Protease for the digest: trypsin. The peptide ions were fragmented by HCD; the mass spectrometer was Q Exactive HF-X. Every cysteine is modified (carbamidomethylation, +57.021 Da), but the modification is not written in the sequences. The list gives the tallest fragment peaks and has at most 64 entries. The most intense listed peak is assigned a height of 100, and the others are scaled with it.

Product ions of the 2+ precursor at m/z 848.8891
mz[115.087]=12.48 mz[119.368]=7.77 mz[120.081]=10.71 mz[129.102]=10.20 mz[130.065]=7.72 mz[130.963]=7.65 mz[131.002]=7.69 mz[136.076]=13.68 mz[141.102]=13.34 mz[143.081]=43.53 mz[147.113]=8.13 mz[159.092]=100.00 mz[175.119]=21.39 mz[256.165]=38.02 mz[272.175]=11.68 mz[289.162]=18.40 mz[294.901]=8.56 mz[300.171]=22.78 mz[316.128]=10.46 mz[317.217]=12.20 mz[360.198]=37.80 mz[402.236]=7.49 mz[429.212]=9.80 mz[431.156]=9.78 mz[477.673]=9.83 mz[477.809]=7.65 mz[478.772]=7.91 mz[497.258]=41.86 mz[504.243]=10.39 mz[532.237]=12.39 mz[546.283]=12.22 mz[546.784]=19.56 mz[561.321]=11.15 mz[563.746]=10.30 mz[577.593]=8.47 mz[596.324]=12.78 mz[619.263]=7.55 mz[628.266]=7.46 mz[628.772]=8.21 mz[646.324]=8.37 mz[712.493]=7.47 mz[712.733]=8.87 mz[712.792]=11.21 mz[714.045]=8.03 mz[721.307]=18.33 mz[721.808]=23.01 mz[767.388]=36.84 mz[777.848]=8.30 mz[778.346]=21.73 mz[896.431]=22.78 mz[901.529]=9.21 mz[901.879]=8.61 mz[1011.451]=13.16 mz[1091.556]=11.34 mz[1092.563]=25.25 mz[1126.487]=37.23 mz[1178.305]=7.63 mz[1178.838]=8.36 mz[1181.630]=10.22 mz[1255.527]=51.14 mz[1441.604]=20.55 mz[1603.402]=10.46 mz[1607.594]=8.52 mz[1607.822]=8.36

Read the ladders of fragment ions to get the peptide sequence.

The 2+ precursor ion, m/z 848.8891, has neutral mass 1695.764 Da.

Starting from water plus a proton (19.018), the y series reads from the C-terminus:
y1 175.119: +156.101 = R
y2 289.162: +114.043 = N
y3 360.198: +71.036 = A
y4 497.258: +137.060 = H
y5 596.324: +99.066 = V
y7 767.388: +171.064 = a gap that could be G + N
y8 896.431: +129.043 = E
y9 1011.451: +115.020 = D
y10 1126.487: +115.036 = D
y11 1255.527: +129.040 = E
y12 1441.604: +186.077 = W
MH+ exceeds the last y ion by 255.17, corresponding to a gap that could be R + V

b series read N-terminus first; origin at a proton (1.007):
b? 143.081: +142.074 = perhaps A + A
b? 256.165: +113.084 = L/I

Reading, N- to C-terminus: {142.074}LWEDDE{171.064}VHANR (unresolved stretches are given as masses). I and L are not distinguished.

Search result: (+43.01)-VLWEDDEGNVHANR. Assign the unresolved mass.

142.074 Da is (+43.01)-V, whose residues add up to 142.074.
171.064 Da is GN, whose residues add up to 171.064.
The whole peptide comes to 1695.760 Da, against 1695.764 measured.

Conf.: probable
Fragment assignments:
- 175.119: y1
- 289.162: y2
- 360.198: y3
- 497.258: y4
- 596.324: y5
- 767.388: y7
- 896.431: y8
- 1011.451: y9
- 1126.487: y10
- 563.746: y10++
- 1255.527: y11
- 628.266: y11++
- 1441.604: y12
- 721.307: y12++
- 777.848: y13++
- 143.081: b1
- 256.165: b2
- 619.263: y11-H2O++
- 712.792: y12-NH3++
- 115.087: a1
- 272.175: int LW-CO
- 300.171: int LW
- 316.128: int WE
- 429.212: int LWE
- 431.156: int WED
- 159.092: imm(W)
- 628.772: y11++ isotope
- 721.808: y12++ isotope